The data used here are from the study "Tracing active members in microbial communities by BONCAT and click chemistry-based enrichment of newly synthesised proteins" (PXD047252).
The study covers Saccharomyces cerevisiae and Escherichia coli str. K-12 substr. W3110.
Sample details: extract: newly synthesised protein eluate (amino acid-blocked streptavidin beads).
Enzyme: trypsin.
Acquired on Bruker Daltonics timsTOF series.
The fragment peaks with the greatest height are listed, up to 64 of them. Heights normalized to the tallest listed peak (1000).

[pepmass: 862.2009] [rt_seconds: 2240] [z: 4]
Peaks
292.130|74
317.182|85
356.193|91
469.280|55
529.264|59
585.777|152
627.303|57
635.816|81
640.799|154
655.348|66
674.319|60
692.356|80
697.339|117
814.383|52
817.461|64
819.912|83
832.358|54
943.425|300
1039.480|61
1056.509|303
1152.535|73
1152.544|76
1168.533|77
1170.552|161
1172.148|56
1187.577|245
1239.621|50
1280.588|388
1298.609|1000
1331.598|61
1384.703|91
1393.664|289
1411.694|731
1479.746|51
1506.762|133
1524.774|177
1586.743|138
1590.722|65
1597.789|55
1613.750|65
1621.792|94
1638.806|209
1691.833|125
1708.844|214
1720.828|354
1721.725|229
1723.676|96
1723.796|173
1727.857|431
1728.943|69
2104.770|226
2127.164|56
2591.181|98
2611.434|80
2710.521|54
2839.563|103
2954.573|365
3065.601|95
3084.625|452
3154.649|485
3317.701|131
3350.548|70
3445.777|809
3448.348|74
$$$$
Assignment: AGYAEDEVVAVSKLGDIEYREVPVEVKPEVR (prob. 0.90)
Chemical formula: C153H245N39O51; Error: -0.9 ppm; Matched intensity: 23%; Bond coverage: 8 of 30; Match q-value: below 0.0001; Protein's organism: Escherichia coli; Observed mass: 3444.774 Da; Residues whose order the peaks leave open: A1-G2, A4-E5, V9-K13, L14-I17, E18-R31
Fragment ions: b3 (292.130), y8-H2O++ (469.280), b16-H2O (1586.743), y14 (1728.943), y18 (2127.164), y23 (2611.434), y24 (2710.521), y25 (2839.563), y26 (2954.573), y27-H2O (3065.601), y28 (3154.649), y29 (3317.701), p (3445.777)